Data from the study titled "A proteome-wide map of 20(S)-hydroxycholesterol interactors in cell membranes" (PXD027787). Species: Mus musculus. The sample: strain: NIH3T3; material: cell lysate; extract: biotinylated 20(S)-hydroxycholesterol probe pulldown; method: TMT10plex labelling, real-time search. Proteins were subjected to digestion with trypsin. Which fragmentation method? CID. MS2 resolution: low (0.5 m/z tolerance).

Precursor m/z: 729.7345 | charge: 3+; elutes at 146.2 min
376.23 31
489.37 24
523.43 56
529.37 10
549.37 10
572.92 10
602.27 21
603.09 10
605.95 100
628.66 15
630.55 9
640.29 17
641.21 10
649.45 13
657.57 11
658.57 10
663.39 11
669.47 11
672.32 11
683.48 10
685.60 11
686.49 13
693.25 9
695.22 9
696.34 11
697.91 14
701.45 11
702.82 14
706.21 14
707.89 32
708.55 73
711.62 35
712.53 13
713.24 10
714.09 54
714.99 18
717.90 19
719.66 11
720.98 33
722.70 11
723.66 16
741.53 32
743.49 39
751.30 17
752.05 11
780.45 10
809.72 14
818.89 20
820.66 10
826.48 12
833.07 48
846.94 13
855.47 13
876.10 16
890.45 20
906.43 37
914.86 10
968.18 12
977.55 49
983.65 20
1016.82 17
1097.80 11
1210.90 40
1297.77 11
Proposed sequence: [+229.1629]-GEIVIGGQNISM[+15.9949]GYFK[+229.1629]
Posterior probability: 99%
Modifications: a TMT 6/10/11-plex tag on the N-terminus, oxidation on M12 and a TMT 6/10/11-plex tag on K16
Monoisotopic mass: 2186.1811 Da
Precursor error: +0.3 ppm
Explained intensity: 49%
Bonds covered: 10 of 15
Protein: Long-chain-fatty-acid--CoA ligase 4 (Acsl4, Q9QUJ7)
Protein positions: 517-532
Neutral mass: 2186.182 Da
Fragment assignments:
  376.23 y(1)+
  489.37 y(6)++
  523.43 y(2)+
  529.37 b(3)+
  549.37 b(9)++
  605.95 b(10)++
  649.45 b(11)++
  669.47 y(3)-NH3+
  686.49 y(3)+
  714.09 b(12)-H2O++
  741.53 b(5)+
  743.49 y(4)+
  780.45 y(12)++ or b(6)-H2O+
  833.07 b(14)++
  890.45 y(5)+
  906.43 b(15)++
  977.55 y(6)+
  983.65 b(8)+
  1097.80 b(9)+
  1210.90 b(10)+
  1297.77 b(11)+